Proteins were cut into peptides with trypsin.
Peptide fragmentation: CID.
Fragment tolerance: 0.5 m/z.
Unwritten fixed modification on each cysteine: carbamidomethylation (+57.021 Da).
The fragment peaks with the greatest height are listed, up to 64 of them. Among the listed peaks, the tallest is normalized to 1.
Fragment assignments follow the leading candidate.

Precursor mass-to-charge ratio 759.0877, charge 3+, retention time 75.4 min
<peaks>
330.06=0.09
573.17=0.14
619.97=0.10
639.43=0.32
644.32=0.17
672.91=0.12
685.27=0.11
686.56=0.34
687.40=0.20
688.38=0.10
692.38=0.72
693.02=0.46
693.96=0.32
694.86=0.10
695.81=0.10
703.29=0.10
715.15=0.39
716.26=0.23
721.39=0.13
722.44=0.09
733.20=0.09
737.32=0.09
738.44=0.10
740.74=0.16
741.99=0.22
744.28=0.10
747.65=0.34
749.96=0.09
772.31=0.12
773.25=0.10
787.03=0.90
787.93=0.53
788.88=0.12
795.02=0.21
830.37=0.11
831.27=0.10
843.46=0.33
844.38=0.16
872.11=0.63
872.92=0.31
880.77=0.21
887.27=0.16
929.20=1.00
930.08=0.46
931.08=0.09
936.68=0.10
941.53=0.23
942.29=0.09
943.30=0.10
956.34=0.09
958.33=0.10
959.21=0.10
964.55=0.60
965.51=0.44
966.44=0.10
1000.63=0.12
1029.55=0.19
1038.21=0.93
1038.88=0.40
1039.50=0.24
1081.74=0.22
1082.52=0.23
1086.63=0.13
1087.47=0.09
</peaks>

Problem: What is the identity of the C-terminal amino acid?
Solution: K, that is, lysine.

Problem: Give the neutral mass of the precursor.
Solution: 2274.241 Da [(m/z − 1.00728) × 3].

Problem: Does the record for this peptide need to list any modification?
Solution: None.

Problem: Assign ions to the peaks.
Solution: 573.17: b6-NH3+ | 644.32: y11++ | 703.29: b7+ | 787.03: y13++ | 830.37: y7+ | 843.46: y14++ | 872.11: y15++ | 929.20: y16++ | 964.55: y17++ | 1038.21: y18++ | 1081.74: y19++

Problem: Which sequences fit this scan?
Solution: LSFANGLWVDQTLPLKPTFK [secure]

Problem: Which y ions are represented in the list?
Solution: y7, y11, y13, y14, y15, y16, y17, y18 and y19.

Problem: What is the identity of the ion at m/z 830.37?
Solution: The peak at m/z 830.37 belongs to y7+, i.e. the last 7 residues (PLKPTFK), charge 1+.

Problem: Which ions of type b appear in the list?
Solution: b7.

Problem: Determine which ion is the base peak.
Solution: The identity of the m/z 929.20 peak is y16++: the last 16 residues (NGLWVDQTLPLKPTFK), charge 2+.